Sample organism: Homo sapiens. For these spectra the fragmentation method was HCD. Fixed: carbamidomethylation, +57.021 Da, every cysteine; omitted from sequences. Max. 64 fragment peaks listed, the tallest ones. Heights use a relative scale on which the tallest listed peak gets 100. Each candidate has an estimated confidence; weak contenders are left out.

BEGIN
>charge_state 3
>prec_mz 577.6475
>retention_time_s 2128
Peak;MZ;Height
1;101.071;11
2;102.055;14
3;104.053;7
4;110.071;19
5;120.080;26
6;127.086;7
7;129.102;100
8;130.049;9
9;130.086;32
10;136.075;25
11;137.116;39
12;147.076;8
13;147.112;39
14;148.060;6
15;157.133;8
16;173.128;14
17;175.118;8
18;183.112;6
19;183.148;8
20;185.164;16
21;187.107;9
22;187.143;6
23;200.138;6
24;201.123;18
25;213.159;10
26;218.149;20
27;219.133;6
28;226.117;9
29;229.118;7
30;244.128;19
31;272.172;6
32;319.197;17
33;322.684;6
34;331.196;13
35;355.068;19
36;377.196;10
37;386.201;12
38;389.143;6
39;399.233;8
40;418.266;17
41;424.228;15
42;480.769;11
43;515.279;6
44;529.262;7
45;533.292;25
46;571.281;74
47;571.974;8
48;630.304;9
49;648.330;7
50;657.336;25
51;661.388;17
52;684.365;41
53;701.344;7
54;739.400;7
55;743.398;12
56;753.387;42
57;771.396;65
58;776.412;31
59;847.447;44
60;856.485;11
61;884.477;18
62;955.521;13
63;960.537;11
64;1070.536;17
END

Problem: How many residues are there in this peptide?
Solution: Its length is 16 residues.

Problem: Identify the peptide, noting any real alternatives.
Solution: RLEGDLSLADKDVTAK 99%

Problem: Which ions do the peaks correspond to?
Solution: [(129.10, "y1-H2O"), (571.28, "b5"), (771.40, "b7"), (847.45, "y8"), (753.39, "b7-H2O"), (684.37, "b6"), (147.11, "y1"), (130.09, "y1-NH3"), (776.41, "y7"), (533.29, "y5"), (657.34, "b12++"), (218.15, "y2"), (244.13, "int(DK)"), (884.48, "b8"), (201.12, "y2-NH3"), (319.20, "y3"), (1070.54, "b10"), (661.39, "y6"), (418.27, "y4"), (424.23, "y8++"), (102.06, "immonium E"), (331.20, "y6++"), (955.52, "b9"), (386.20, "b7++"), (743.40, "a7"), (480.77, "y9++"), (856.49, "a8"), (960.54, "y9"), (377.20, "b7-H2O++"), (399.23, "b3"), (571.97, "parent-NH3+++"), (127.09, "b2-NH3++"), (229.12, "int(DL)"), (648.33, "b12-H2O++"), (200.14, "y2-H2O"), (322.68, "y6-NH3++"), (515.28, "y5-H2O")]

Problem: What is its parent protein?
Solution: Protein AHNAK2 (AHNAK2, Q8IVF2), residues 1804 to 1819.

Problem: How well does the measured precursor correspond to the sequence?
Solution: m/z calculated: 577.6476. Resulting error: -0.2 ppm.

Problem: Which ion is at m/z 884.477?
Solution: That peak, m/z 884.477, is b8: the first 8 residues (RLEGDLSL), charge 1+.